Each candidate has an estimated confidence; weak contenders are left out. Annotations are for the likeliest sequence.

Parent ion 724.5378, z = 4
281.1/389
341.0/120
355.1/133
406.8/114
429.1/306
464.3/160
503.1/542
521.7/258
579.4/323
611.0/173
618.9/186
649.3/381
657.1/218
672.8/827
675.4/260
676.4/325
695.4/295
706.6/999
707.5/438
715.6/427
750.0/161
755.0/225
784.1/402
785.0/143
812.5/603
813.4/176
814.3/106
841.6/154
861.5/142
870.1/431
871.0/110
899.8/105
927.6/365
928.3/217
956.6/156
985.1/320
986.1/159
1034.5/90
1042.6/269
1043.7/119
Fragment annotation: b6^2+ at 406.8, b7^2+ at 464.3, b9^2+ at 579.4, y15^3+ at 618.9, b5 at 649.3, y16^3+ at 657.1, y18^3+ at 750.0, y12^2+ at 755.0, b6 or y13^2+ at 812.5, y14^2+ at 870.1, b7 or y15^2+ at 927.6, y16^2+ at 985.1, b8 or y17^2+ at 1042.6
Assignment: M[+15.9949]KDEEYDDDDDNSNVDYYNVAH[+57.0215]R, less likely; else M[+15.9949]KDEEYDDDDDNSNVD[+57.0215]YYNVAHR, less likely; else M[+15.9949]KDEEYDDDD[+57.0215]DNSNVDYYNVAHR, less likely; else M[+15.9949]KDEEYDDD[+57.0215]DDNSNVDYYNVAHR, less likely
These differ only in where the modification sits.
Observed mass: 2894.122 Da

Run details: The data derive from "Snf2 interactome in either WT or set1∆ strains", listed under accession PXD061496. Sampled organism(s): Saccharomyces cerevisiae. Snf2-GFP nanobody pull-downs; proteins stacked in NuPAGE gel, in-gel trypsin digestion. The sample: material: Snf2-GFP affinity purification; extract: GFP nanobody pull-down, in-gel trypsin digest. The peptides come from proteins digested with trypsin. The measurements were made on Orbitrap Fusion. The fragment scans are low resolution (about ±0.5 m/z).